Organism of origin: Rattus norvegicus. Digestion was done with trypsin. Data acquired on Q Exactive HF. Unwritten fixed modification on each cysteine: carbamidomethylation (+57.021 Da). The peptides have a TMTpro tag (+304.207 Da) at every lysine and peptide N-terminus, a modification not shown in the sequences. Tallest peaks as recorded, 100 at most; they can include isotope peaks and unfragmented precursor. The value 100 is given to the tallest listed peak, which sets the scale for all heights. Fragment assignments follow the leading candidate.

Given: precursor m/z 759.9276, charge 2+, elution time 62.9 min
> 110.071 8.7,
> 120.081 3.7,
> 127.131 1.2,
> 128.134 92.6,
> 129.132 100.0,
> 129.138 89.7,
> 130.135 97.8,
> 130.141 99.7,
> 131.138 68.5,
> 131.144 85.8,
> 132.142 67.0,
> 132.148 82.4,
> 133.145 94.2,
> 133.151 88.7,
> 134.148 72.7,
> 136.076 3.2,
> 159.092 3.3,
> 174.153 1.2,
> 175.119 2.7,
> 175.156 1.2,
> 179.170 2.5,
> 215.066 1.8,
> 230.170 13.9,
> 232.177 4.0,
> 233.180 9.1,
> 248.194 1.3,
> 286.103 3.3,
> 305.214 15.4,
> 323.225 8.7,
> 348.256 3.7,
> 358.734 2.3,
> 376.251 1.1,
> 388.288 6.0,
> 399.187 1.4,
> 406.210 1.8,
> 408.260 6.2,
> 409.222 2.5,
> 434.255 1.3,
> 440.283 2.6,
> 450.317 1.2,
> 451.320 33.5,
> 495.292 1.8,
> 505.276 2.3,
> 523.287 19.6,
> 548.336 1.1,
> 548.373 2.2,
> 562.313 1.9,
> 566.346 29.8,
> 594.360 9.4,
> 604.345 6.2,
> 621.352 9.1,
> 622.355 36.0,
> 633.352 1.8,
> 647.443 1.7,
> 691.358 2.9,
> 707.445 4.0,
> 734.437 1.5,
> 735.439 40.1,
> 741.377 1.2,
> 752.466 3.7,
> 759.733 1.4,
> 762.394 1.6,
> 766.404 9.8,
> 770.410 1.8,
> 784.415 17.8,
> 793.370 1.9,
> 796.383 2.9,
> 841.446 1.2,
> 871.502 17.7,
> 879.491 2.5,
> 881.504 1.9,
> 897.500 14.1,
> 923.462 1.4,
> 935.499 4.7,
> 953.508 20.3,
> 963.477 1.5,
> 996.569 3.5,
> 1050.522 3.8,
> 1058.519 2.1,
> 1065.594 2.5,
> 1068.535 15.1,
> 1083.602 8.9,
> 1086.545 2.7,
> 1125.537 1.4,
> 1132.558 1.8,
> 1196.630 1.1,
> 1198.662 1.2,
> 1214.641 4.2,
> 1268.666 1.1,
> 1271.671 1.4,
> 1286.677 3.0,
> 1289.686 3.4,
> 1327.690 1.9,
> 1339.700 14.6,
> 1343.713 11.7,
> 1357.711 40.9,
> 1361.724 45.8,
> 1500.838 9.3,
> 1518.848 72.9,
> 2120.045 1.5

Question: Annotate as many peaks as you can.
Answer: 451.320 y1 +K; 566.346 y2 +D; 784.415 y3 +W(diox); 897.500 y4 +I; 996.569 y5 +V; 1083.602 y6 +S; 523.287 b2 +MS; 622.355 b3 +V; 735.439 b4 +I; 953.508 b5 +W(diox); 1068.535 b6 +D; 548.336 y2-H2O; 766.404 y3-H2O; 879.491 y4-H2O; 1065.594 y6-H2O; 505.276 b2-H2O; 604.345 b3-H2O; 935.499 b5-H2O; 1050.522 b6-H2O; 408.260 a1; 495.292 a2; 594.360 a3; 707.445 a4; 1518.848 prec; 159.092 immonium W; 305.214 whole tag; 127.131 reporter ion; 128.134 reporter ion; 129.132 reporter ion; 129.138 reporter ion; 130.135 reporter ion; 130.141 reporter ion; 131.138 reporter ion; 131.144 reporter ion; 132.142 reporter ion; 132.148 reporter ion; 133.145 reporter ion; 133.151 reporter ion; 134.148 reporter ion

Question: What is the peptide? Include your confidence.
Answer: MSVIW(diox)DK (90%)